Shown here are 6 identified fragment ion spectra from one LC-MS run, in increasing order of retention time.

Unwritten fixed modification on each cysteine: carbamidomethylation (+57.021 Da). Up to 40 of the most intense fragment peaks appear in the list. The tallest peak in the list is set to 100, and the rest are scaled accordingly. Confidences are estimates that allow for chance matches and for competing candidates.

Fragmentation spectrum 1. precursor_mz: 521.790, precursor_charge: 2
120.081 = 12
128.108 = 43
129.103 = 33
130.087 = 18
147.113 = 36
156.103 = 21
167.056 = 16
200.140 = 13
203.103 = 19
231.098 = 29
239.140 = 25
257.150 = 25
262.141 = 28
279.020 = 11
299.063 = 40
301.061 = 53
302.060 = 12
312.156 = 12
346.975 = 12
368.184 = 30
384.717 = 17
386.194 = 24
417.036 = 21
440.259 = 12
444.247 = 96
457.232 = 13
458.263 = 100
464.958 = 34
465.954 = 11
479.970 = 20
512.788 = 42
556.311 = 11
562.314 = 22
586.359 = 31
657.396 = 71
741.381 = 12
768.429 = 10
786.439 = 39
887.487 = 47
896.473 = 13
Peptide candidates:
1. [Acetyl]-LTEAKPVDK, probability 0.90
Fragment assignments: a1 128.108, y1-H2O 129.103, y1-NH3 130.087, y1 147.113, b1 156.103, int AK 200.140, int TE-CO 203.103, int TE 231.098, b2-H2O 239.140, b2 257.150, y2 262.141, int PVD 312.156, b3-H2O 368.184, y7-H2O++ 384.717, b3 386.194, y8++ 444.247, b4 457.232, y4 458.263, precursor-H2O++ 512.788, y5 586.359, y6 657.396, y7-H2O 768.429, y7 786.439, y8 887.487, b8 896.473

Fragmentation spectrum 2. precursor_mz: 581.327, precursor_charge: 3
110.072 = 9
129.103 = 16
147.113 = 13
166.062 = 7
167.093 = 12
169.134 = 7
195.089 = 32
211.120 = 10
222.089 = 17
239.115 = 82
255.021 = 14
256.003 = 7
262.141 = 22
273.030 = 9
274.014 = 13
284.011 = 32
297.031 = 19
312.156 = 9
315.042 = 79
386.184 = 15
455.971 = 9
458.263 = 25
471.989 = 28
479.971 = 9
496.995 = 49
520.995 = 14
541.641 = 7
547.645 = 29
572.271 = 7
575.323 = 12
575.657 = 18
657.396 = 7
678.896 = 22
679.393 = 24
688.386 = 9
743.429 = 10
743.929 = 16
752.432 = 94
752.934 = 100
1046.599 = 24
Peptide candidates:
1. THFTVRLTEAKPVDK, probability 0.90
Fragment assignments: H immonium 110.072, y1-H2O 129.103, y1 147.113, a2 211.120, b2 239.115, y2 262.141, int PVD 312.156, b3 386.184, y4 458.263, y14+++ 547.645, precursor-H2O+++ 575.323, precursor-NH3+++ 575.657, y6 657.396, y12++ 678.896, y12++ 13C 679.393, y13-H2O++ 743.429, y13-H2O++ 13C 743.929, y13++ 752.432, y13++ 13C 752.934

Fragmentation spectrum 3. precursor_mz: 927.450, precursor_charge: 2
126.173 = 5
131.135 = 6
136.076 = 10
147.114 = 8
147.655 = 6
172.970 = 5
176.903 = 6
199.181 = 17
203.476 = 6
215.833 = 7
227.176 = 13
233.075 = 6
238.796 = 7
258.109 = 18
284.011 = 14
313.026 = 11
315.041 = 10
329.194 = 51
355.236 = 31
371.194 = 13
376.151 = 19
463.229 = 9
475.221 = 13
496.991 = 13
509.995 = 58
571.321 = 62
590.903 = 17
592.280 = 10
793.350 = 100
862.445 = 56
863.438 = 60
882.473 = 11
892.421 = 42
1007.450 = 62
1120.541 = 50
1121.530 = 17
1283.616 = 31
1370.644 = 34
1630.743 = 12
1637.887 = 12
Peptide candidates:
1. ILQESYLDVGGSEANMK, probability 0.99
Fragment assignments: Y immonium 136.076, y1 147.114, a2 199.181, b2 227.176, int QE 258.109, b3 355.236, int LQE 371.194, y4 463.229, b5 571.321, y5 592.280, y8 793.350, y9 892.421, y10 1007.450, y11 1120.541, y12 1283.616, y13 1370.644

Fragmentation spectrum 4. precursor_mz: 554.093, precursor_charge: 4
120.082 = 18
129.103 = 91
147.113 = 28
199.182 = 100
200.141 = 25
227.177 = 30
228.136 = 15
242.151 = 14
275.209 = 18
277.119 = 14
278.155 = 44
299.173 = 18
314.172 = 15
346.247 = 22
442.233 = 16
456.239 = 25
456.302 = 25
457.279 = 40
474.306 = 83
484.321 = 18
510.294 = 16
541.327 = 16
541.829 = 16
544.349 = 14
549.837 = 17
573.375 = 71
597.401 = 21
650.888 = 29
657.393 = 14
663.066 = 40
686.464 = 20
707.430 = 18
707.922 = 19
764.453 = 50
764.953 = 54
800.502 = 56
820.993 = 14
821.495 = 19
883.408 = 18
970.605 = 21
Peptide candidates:
1. LIKEIKNYIQGINLVQAKK, probability 0.99
Fragment assignments: y1-H2O 129.103, y1 147.113, a2 199.182, int AK 200.141, b2 227.177, int IN 228.136, int IQ 242.151, y2 275.209, int IQG 299.173, y3 346.247, y4-NH3 457.279, y4 474.306, y10-NH3++ 541.327, y10-NH3++ 13C 541.829, y10++ 549.837, y5 573.375, b5 597.401, b11++ 650.888, y17+++ 663.066, y6 686.464, b12++ 707.430, b13++ 764.453, b13++ 13C 764.953, y7 800.502, b14++ 820.993, b14++ 13C 821.495, y9 970.605

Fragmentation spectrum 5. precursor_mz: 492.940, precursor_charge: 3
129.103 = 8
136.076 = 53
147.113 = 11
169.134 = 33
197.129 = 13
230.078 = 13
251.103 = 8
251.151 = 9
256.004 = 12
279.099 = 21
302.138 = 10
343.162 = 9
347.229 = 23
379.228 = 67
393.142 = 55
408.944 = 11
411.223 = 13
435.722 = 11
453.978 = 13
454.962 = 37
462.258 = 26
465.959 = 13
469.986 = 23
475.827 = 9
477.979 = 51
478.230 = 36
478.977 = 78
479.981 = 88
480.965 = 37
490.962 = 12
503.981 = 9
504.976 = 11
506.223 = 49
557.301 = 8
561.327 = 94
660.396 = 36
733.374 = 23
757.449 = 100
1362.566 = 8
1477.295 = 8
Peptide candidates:
1. YDNLITPVVDSLK, probability 0.99
Fragment assignments: y1-H2O 129.103, Y immonium 136.076, y1 147.113, int PV-CO 169.134, int PV 197.129, int DN 230.078, a2 251.103, b2 279.099, int VDS 302.138, int DNL 343.162, y3 347.229, y7++ 379.228, b3 393.142, int PVVD 411.223, y4 462.258, a4 478.230, b4 506.223, y5 561.327, y6 660.396, y7 757.449

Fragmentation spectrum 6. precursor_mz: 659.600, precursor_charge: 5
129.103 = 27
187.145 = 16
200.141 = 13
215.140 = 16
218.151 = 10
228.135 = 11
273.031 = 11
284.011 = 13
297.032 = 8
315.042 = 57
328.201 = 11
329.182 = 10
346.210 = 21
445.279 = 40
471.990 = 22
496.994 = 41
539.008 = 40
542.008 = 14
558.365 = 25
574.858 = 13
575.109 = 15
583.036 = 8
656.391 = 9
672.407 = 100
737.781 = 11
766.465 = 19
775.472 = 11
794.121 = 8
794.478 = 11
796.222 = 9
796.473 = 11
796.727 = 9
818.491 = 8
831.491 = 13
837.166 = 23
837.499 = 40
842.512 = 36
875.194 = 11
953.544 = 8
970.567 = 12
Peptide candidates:
1. LTEAKPVDKVKLIKEIKNYIQGINLVQAK, probability 0.90
Fragment assignments: y1-H2O 129.103, a2 187.145, y2-H2O 200.141, b2 215.140, y2 218.151, int IN 228.135, y3-H2O 328.201, y3-NH3 329.182, y3 346.210, y4 445.279, y5 558.365, y6 672.407, b19+++ 737.781, b20+++ 775.472, b22+++ 837.166, b22+++ 13C 837.499, y8 842.512, y9-NH3 953.544, y9 970.567

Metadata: Sample source (organism): Homo sapiens. Proteins were subjected to digestion with trypsin. How were the ions fragmented? By HCD.